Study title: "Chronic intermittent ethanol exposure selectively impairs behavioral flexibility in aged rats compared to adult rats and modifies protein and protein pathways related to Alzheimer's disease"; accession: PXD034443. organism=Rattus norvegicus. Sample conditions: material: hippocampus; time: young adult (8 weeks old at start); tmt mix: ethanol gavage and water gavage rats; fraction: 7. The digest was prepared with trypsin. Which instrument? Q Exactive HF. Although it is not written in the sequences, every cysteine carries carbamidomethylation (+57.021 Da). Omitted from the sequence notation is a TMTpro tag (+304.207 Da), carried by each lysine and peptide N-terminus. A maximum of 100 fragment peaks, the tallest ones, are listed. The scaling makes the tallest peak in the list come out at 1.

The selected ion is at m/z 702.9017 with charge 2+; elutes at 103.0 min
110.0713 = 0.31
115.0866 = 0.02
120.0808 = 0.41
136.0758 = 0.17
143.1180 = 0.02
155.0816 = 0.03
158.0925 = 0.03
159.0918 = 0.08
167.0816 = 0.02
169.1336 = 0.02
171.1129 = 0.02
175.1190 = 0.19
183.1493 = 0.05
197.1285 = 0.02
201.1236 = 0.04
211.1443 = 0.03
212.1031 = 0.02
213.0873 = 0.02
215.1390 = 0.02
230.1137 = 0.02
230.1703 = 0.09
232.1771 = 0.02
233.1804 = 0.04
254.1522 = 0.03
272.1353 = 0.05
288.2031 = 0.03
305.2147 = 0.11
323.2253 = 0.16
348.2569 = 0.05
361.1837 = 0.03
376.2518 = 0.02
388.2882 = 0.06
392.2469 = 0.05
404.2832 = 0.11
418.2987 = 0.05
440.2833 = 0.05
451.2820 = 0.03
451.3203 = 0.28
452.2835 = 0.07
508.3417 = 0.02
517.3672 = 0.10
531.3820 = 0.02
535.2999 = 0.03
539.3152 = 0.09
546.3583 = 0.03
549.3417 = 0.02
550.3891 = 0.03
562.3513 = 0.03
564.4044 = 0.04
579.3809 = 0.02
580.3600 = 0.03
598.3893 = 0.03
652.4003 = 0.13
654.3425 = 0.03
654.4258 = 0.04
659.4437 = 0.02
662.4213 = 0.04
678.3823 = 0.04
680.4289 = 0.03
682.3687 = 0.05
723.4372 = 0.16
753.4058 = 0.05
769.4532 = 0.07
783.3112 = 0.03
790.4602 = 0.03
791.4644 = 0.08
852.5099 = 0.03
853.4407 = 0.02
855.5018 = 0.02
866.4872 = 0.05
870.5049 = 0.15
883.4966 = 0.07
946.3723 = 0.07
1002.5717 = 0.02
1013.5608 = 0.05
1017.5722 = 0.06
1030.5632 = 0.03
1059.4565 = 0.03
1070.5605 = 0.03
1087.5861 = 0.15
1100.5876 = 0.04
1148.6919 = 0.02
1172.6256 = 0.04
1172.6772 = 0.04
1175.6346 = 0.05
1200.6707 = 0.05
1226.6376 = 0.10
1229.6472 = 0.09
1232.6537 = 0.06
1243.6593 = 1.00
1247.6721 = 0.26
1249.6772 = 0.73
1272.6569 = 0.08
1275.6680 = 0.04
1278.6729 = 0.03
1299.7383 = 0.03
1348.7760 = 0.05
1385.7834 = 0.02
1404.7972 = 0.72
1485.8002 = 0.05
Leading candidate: SFLAFFVNR (99%)
Calculated monoisotopic mass: 1403.7886 Da
Error: +0.2 ppm
Explained intensity: 28%
Cleavages seen: 7 of 8
Species: Rattus norvegicus
Measured neutral mass: 1403.789 Da
Residues the ladder does not order: V7-N8
Peak labels:
  120.0808 F immonium
  158.0925 y(1)-NH3
  175.1190 y(1)
  272.1353 y(2)-NH3
  305.2147 cleaved tag
  392.2469 b(1)
  535.2999 y(4)
  539.3152 b(2)
  652.4003 b(3)
  682.3687 y(5)
  723.4372 b(4)
  753.4058 y(6)
  866.4872 y(7)
  870.5049 b(5)
  1013.5608 y(8)
  1017.5722 b(6)
  1404.7972 parent
Likely interfering peptide: FPLEMQIYCFDADR (3+, m/z 703.68): y(3) 361.1837, b(3) 662.4213, y(6) 783.3112, b(4) 791.4644, y(7) 946.3723, y(8) 1059.4565